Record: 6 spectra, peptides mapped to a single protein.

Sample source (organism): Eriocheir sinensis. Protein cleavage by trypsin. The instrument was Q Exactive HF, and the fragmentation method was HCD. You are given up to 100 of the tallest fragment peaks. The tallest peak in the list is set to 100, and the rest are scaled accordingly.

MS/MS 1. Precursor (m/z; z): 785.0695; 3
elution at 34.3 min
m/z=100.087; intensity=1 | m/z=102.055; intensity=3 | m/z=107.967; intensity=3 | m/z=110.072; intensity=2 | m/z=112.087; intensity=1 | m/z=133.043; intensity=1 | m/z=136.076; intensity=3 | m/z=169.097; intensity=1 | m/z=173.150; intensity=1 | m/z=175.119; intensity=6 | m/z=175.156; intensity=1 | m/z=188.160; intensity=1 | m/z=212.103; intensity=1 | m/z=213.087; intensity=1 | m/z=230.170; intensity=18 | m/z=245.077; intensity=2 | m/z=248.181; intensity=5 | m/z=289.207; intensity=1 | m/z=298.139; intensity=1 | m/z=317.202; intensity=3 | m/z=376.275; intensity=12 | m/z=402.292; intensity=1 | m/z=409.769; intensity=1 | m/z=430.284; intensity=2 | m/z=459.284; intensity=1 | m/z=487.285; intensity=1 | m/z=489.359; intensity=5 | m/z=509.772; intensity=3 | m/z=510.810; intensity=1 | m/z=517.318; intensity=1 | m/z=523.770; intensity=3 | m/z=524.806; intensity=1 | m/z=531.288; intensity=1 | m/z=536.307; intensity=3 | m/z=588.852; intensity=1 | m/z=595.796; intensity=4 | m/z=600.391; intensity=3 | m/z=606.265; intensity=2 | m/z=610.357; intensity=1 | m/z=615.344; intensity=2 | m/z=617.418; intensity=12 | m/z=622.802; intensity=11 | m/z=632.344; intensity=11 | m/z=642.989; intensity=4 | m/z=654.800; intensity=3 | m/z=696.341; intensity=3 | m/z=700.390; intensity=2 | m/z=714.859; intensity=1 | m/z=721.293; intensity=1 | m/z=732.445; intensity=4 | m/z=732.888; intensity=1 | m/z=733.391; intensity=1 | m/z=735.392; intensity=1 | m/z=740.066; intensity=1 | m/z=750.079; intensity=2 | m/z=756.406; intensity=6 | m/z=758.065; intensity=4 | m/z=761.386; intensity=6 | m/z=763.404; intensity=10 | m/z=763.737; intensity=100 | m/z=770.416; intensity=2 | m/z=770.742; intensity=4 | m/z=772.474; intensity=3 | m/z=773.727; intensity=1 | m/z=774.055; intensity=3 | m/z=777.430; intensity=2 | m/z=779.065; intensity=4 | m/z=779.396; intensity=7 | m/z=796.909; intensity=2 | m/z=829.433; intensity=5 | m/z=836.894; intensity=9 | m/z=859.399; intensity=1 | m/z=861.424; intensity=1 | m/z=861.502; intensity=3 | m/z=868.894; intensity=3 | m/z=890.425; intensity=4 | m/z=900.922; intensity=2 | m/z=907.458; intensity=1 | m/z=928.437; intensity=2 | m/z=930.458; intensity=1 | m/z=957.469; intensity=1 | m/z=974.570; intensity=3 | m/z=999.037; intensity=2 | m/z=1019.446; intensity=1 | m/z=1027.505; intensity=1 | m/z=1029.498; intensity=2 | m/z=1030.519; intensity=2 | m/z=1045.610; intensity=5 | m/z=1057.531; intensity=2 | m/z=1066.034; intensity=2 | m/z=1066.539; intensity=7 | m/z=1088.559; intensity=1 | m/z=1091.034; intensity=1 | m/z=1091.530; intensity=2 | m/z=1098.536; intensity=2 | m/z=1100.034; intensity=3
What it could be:
  (+229.16)-SLSDEERM(+15.99)DALEN(+0.98)QLK(+229.16) (almost certain, 99%)
Assignments: 376.28: y1 +K(+229.16), 489.36: y2 +L, 617.42: y3 +Q, 732.45: y4 +N(+0.98), 974.57: y6 +LE, 1045.61: y7 +A, 796.91: y11^2, 861.42: y12^2 +E, 317.20: b1 +(+229.16)-S, 430.28: b2 +L, 517.32: b3 +S, 632.34: b4 +D, 761.39: b5 +E, 890.43: b6 +E, 523.77: b7^2 +R, 654.80: b9^2 +M(+15.99)D, 868.89: b13^2, 600.39: y3-17, 829.43: y12-64^2, 1029.50: b7-17, 289.21: a1, 402.29: a2, 733.39: a5, 763.74: p-64^3, 779.07: p-18^3, 779.40: p-17^3, 102.06: immonium E, 112.09: immonium R-17, 230.17: tag ion

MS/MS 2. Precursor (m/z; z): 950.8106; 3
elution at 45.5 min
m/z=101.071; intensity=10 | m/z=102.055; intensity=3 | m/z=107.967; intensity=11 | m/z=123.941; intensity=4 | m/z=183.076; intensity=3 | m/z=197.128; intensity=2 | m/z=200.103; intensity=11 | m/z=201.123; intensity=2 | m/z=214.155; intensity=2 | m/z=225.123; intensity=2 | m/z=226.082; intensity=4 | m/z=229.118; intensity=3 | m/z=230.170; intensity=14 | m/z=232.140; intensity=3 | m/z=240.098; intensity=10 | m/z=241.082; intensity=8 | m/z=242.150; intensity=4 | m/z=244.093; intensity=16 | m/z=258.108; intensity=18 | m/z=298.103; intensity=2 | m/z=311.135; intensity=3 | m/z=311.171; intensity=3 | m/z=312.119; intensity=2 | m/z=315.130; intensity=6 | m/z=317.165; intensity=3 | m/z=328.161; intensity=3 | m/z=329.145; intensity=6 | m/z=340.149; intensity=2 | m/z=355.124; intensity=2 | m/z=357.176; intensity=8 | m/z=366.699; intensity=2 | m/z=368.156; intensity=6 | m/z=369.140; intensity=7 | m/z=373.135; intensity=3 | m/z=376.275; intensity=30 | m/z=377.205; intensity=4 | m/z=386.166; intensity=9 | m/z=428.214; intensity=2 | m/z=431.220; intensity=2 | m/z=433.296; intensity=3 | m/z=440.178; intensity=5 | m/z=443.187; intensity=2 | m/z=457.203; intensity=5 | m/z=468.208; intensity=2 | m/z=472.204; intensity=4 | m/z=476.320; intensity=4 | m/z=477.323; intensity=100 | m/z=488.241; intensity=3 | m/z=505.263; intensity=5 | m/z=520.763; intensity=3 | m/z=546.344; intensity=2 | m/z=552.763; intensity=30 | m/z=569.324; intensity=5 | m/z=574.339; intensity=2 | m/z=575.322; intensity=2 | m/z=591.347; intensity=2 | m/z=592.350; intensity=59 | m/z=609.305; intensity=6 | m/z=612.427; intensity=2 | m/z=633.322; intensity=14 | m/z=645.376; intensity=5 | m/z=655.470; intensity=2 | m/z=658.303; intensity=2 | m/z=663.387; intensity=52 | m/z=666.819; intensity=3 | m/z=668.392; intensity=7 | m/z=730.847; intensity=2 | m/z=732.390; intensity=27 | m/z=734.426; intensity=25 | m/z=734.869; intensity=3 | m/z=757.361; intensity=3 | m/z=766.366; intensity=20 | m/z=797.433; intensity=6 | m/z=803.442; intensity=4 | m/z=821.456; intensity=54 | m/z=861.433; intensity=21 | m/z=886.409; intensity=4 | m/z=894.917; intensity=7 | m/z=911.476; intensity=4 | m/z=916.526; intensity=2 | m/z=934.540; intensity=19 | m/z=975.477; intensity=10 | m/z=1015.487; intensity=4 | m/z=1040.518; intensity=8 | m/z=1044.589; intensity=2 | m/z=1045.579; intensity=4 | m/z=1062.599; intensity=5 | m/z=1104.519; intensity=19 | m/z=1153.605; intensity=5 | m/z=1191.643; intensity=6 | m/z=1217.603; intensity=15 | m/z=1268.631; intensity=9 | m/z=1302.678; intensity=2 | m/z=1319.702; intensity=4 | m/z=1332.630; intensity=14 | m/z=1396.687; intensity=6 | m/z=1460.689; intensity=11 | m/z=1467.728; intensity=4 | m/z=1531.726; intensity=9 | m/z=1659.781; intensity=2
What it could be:
  (+229.16)-M(+15.99)QQVENELDQAQEQLSAAN(+0.98)TK(+229.16) (almost certain, 99%)
Assignments: 376.28: y1 +K(+229.16), 477.32: y2 +T, 592.35: y3 +N(+0.98), 663.39: y4 +A, 734.43: y5 +A, 821.46: y6 +S, 934.54: y7 +L, 1062.60: y8 +Q, 1191.64: y9 +E, 1319.70: y10 +Q, 377.21: b1 +(+229.16)-M(+15.99), 505.26: b2 +Q, 633.32: b3 +Q, 732.39: b4 +V, 861.43: b5 +E, 975.48: b6 +N, 1104.52: b7 +E, 1217.60: b8 +L, 1332.63: b9 +D, 1460.69: b10 +Q, 1531.73: b11 +A, 1659.78: b12 +Q, 574.34: y3-18, 575.32: y3-17, 645.38: y4-18, 803.44: y6-18, 916.53: y7-18, 1044.59: y8-18, 1045.58: y8-17, 1302.68: y10-17, 488.24: b2-17, 569.32: b3-64, 668.39: b4-64, 797.43: b5-64, 911.48: b6-64, 1040.52: b7-64, 1153.61: b8-64, 1268.63: b9-64, 1396.69: b10-64, 1467.73: b11-64, 200.10: int. QA, 201.12: int. LS, 214.16: int. QL-28, 226.08: int. EN-18, 229.12: int. VE, 240.10: int. QE-18, 242.15: int. QL, 244.09: int. EN, 258.11: int. QE, 311.14: int. AQE-18, 315.13: int. DQA, 328.16: int. QAQ, 329.15: int. AQE, 355.12: int. ENE-18, 357.18: int. QVE, 368.16: int. QEQ-18, 373.14: int. ENE, 386.17: int. QEQ, 428.21: int. LDQA, 443.19: int. DQAQ, 457.20: int. QAQE, 472.20: int. VENE, 101.07: immonium Q, 102.06: immonium E, 230.17: tag ion

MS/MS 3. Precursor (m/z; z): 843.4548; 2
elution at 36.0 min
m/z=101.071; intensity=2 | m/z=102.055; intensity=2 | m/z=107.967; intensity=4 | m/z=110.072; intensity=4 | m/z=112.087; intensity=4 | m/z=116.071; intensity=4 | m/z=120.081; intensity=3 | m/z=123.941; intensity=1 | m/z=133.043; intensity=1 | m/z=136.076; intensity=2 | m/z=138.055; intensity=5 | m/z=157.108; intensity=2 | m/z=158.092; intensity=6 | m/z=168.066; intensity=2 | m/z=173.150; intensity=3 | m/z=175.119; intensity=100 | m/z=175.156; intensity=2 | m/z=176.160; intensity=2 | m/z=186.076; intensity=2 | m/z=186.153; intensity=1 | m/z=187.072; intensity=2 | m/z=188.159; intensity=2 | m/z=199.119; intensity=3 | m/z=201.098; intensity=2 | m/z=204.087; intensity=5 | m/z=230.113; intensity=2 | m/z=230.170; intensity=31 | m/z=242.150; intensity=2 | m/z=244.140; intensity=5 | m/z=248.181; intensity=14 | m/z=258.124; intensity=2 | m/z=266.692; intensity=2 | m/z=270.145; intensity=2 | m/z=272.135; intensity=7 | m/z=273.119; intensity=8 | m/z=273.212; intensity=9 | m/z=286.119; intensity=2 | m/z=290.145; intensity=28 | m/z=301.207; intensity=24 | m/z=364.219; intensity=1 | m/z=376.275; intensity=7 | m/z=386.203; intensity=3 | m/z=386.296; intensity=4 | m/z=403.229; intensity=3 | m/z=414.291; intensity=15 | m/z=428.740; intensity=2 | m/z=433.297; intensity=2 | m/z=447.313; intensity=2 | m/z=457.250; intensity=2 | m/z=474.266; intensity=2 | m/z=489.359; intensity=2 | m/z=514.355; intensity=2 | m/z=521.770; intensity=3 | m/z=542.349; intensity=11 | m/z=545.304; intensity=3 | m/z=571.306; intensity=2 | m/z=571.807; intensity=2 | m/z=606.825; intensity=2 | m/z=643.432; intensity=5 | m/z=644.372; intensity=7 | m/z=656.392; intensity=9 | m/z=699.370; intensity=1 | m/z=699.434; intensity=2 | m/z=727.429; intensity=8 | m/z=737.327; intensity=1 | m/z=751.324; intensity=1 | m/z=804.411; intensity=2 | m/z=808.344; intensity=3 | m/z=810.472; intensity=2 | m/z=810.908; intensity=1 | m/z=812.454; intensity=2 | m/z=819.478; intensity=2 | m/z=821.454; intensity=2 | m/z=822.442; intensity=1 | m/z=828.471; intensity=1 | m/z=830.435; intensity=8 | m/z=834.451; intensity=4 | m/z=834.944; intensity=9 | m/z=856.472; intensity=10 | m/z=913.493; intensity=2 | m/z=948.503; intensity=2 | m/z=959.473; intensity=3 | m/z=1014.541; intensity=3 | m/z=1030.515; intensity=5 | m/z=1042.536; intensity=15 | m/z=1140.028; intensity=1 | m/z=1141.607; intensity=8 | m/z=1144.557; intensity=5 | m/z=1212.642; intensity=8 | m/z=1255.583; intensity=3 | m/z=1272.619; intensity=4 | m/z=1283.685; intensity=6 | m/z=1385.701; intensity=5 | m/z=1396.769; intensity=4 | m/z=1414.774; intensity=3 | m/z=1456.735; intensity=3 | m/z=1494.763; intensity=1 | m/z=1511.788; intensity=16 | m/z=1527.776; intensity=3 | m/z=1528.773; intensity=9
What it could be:
  (+229.16)-ALQNAEGEVAALN(+0.98)R (almost certain, 99%)
Assignments: 175.12: y1 +R, 290.15: y2 +N(+0.98), 403.23: y3 +L, 474.27: y4 +A, 545.30: y5 +A, 644.37: y6 +V, 830.44: y8 +GE, 959.47: y9 +E, 1030.52: y10 +A, 1144.56: y11 +N, 1272.62: y12 +Q, 1385.70: y13 +L, 301.21: b1 +(+229.16)-A, 414.29: b2 +L, 542.35: b3 +Q, 656.39: b4 +N, 727.43: b5 +A, 856.47: b6 +E, 913.49: b7 +G, 1042.54: b8 +E, 1141.61: b9 +V, 1212.64: b10 +A, 1283.69: b11 +A, 1396.77: b12 +L, 1511.79: b13 +N(+0.98), 157.11: y1-18, 158.09: y1-17, 272.14: y2-18, 273.12: y2-17, 386.20: y3-17, 1255.58: y12-17, 1494.76: b13-17, 273.21: a1, 386.30: a2, 514.36: a3, 699.43: a5, 828.47: a6, 1014.54: a8, 834.45: p-18^2, 834.94: p-17^2, 187.07: int. EG, 242.15: int. LQ, 101.07: immonium Q, 102.06: immonium E, 112.09: immonium R-17, 230.17: tag ion

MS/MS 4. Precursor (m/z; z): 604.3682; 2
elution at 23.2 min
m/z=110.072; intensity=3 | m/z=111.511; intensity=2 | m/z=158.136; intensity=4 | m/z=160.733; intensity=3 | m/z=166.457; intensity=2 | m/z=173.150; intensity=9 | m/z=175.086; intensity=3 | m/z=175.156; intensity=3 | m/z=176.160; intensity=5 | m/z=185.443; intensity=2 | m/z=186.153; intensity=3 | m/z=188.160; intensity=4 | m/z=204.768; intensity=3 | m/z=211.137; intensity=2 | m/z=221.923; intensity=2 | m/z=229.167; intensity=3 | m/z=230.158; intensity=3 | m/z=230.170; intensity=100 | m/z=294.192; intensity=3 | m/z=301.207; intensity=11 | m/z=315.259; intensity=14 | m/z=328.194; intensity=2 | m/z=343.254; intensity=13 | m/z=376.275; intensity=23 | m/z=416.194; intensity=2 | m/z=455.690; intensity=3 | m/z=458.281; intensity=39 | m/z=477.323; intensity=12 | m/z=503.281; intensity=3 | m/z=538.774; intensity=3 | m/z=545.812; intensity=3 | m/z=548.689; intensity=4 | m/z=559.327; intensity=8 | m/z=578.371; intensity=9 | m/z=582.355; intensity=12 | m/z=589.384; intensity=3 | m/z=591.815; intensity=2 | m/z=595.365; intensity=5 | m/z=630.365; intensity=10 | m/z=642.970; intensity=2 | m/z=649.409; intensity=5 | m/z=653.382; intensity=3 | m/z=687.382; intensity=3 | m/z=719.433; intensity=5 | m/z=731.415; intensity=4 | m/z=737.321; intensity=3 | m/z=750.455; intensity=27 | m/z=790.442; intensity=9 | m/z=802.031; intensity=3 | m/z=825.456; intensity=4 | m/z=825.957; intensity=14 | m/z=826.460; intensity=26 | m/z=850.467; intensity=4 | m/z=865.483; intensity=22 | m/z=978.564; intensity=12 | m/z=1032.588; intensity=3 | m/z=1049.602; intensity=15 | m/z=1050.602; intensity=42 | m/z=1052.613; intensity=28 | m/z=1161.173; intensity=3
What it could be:
  (+229.16)-LN(+0.98)TATTK(+229.16) (almost certain, 99%)
Assignments: 376.28: y1 +K(+229.16), 477.32: y2 +T, 578.37: y3 +T, 649.41: y4 +A, 750.46: y5 +T, 865.48: y6 +N(+0.98), 343.25: b1 +(+229.16)-L, 458.28: b2 +N(+0.98), 559.33: b3 +T, 630.37: b4 +A, 731.42: b5 +T, 315.26: a1, 595.37: p-18^2, 230.17: tag ion

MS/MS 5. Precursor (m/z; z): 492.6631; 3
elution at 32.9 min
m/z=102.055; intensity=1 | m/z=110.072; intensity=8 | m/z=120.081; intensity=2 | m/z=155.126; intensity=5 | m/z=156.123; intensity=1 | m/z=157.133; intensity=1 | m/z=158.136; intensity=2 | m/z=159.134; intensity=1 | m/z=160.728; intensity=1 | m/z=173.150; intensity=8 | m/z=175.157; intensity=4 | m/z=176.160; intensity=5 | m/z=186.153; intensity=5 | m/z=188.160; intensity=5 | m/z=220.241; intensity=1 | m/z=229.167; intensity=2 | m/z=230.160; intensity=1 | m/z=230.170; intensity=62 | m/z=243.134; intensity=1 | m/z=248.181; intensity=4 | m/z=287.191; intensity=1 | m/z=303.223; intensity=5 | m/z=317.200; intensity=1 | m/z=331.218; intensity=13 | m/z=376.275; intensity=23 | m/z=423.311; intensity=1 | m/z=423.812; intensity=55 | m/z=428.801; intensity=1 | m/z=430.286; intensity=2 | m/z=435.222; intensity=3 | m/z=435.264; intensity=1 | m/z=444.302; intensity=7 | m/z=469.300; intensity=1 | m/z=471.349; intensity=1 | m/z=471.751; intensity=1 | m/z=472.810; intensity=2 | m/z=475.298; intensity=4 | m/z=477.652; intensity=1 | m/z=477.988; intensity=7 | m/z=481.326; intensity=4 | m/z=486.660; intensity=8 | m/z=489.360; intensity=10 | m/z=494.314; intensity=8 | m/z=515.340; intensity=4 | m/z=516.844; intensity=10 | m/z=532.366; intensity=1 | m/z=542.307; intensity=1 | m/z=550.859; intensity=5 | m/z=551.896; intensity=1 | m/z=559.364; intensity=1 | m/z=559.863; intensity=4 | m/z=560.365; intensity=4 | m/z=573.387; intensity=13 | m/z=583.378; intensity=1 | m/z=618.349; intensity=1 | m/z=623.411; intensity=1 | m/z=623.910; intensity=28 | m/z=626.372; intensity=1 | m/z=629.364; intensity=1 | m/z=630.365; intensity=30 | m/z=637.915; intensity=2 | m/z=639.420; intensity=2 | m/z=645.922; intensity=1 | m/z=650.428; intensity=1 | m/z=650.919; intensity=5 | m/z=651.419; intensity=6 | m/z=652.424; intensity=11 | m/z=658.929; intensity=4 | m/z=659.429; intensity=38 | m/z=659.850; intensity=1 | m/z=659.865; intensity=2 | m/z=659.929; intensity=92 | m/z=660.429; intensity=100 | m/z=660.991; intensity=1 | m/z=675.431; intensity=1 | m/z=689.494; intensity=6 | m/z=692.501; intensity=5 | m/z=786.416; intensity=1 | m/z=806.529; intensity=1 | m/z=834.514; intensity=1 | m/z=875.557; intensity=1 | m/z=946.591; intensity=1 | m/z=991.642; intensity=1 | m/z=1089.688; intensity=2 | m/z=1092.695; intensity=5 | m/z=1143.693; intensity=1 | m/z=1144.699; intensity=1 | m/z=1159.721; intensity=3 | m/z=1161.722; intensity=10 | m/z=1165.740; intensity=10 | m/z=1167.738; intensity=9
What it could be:
  (+229.16)-TLAN(+0.98)K(+229.16)LK(+229.16) (almost certain, 99%)
Assignments: 376.28: y1 +K(+229.16), 489.36: y2 +L, 423.81: y3^2 +K(+229.16), 481.33: y4^2 +N(+0.98), 516.84: y5^2 +A, 573.39: y6^2 +L, 331.22: b1 +(+229.16)-T, 444.30: b2 +L, 515.34: b3 +A, 630.37: b4 +N(+0.98), 494.31: b5^2 +K(+229.16), 550.86: b6^2 +L, 471.35: y2-18, 472.81: y4-17^2, 303.22: a1, 486.66: p-18^3, 230.17: tag ion

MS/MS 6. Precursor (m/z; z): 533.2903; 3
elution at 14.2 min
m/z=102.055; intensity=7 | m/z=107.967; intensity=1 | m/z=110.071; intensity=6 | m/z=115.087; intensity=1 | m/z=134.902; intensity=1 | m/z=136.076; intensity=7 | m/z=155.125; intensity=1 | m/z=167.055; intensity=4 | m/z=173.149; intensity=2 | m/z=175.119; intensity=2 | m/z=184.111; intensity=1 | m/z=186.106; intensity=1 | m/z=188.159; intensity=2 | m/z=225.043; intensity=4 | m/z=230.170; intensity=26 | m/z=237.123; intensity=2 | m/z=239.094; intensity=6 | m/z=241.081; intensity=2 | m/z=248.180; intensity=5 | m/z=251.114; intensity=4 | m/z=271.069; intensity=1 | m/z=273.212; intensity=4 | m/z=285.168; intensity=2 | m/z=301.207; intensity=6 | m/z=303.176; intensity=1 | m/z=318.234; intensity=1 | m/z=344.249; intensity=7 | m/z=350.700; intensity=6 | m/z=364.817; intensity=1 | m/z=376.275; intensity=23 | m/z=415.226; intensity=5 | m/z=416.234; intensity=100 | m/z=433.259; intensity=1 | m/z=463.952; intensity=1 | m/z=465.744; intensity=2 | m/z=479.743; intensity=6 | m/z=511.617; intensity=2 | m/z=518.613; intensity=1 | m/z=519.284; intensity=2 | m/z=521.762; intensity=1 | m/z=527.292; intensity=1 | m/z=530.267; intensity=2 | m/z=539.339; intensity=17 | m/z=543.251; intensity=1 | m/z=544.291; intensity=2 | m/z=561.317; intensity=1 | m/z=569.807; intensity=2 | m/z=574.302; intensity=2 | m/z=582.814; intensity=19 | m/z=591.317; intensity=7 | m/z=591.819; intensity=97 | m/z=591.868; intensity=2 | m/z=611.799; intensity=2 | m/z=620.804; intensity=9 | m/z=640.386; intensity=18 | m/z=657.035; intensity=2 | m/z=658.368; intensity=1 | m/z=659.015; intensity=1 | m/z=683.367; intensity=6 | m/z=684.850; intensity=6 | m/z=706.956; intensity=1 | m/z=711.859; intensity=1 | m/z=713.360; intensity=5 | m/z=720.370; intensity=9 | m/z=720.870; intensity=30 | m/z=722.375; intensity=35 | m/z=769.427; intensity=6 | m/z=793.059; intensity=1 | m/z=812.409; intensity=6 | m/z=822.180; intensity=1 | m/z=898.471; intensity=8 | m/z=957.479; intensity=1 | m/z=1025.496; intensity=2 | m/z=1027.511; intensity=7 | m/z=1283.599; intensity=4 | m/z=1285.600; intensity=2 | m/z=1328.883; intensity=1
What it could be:
  (+229.16)-AN(+0.98)QREETYK(+229.16) (almost certain, 99%)
Assignments: 376.28: y1 +K(+229.16), 539.34: y2 +Y, 640.39: y3 +T, 769.43: y4 +E, 898.47: y5 +E, 591.82: y7^2 +QR, 301.21: b1 +(+229.16)-A, 416.23: b2 +N(+0.98), 544.29: b3 +Q, 350.70: b4^2 +R, 415.23: b5^2 +E, 479.74: b6^2 +E, 530.27: b7^2 +T, 611.80: b8^2 +Y, 582.81: y7-18^2, 683.37: b4-17, 812.41: b5-17, 273.21: a1, 527.29: p-18^3, 285.17: int. QR, 543.25: int. QREE, 102.06: immonium E, 136.08: immonium Y, 230.17: tag ion

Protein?
Tropomyosin (A4URH3).

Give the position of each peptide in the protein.
MQQVENELDQAQEQLSAANTK (50-70), ALQNAEGEVAALNR (77-90), LNTATTK (106-112), SLSDEERMDALENQLK (134-149), ANQREETYK (214-222), TLANKLK (227-233).

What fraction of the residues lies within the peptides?
26%, that is 74 of 284 residues.